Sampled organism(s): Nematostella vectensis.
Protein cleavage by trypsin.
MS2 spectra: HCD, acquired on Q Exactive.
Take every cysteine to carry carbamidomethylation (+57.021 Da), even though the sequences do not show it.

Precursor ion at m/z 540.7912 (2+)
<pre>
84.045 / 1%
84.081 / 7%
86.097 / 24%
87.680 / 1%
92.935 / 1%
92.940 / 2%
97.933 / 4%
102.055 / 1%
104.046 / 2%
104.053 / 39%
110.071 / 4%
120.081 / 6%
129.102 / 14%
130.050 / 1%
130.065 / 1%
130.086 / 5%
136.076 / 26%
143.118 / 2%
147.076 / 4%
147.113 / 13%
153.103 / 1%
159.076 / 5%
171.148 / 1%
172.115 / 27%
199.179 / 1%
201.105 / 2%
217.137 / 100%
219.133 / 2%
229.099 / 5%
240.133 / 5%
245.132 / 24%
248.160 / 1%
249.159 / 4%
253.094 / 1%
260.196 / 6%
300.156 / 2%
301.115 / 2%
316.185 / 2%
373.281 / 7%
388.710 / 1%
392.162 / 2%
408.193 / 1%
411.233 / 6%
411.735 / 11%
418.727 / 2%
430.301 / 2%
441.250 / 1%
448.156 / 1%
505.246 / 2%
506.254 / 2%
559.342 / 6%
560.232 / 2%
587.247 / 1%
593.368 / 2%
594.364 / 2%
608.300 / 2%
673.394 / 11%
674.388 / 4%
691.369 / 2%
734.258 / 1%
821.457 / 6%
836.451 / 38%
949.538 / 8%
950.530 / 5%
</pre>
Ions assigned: 147.11 y1+ | 260.20 y2+ | 373.28 y3+ | 559.34 y5+ | 673.39 y6+ | 836.45 y7+ | 418.73 y7++ | 949.54 y8+ | 245.13 b2+ | 408.19 b3+ | 129.10 y1-H2O+ | 130.09 y1-NH3+ | 217.14 a2+ | 300.16 GEL internal | 301.12 NGE internal | 84.05 Imm-E-H2O | 84.08 Imm-K-NH3 | 86.10 Imm-L/I | 102.06 Imm-E | 104.05 Imm-M | 136.08 Imm-Y
Assignment: MLYNGELLK (firm)
Mods: none
Monoisotopic mass: 1079.5685 Da
Explained intensity: 70%
Bond coverage: 7 of 8
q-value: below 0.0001
Taxon: Nematostella vectensis
Measured neutral mass: 1079.568 Da
Order taken from the database: G5-E6